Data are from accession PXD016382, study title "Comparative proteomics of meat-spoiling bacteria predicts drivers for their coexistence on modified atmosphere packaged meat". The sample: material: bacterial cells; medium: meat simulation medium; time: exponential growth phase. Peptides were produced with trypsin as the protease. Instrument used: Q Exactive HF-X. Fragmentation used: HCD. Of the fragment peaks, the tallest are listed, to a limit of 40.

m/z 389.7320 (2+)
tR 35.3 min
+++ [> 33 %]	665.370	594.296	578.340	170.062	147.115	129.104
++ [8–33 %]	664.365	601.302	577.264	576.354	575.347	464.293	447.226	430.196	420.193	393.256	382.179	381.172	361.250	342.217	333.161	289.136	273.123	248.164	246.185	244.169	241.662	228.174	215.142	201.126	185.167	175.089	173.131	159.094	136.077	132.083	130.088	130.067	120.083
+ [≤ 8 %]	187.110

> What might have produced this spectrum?
LSNAFVK [almost certain, 99%]

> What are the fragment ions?
F immonium 120.083, y1-H2O 129.104, y1-NH3 130.088, y1 147.115, a2 173.131, b2 201.126, y2-H2O 228.174, y2 246.185, internal SNA 273.123, internal NAF 333.161, y3 393.256, internal SNAF 420.193, y4 464.293, y5 578.340, y6 665.370

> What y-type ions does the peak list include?
y1, y2, y3, y4, y5 and y6.

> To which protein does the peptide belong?
Cyclic-di-AMP receptor (KII88_08770, A0AB35G1D3, Leuconostoc gelidum), residues 16 to 22; it is shared, with other genes numbering 1.